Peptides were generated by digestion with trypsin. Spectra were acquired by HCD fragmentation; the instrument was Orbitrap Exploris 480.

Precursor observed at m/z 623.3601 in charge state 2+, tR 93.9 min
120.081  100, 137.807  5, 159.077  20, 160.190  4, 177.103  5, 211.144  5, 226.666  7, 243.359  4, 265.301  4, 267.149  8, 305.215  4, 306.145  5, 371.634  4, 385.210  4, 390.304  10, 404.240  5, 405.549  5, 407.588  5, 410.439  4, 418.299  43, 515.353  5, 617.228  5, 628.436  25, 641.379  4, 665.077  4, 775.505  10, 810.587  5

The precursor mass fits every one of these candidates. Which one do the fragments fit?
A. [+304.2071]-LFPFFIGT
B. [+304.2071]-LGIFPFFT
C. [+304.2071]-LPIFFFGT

Option C. Counting the matched b and y ions gives 1 for A, 1 for B and 4 for C.

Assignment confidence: high, 90%
Assigned peaks:
  120.081 imm F
  159.077 y2-H2O
  211.144 int PI
  305.215 cleaved tag
  306.145 y3-H2O
  390.304 a1
  418.299 b1
  515.353 b2
  628.436 b3
  775.505 b4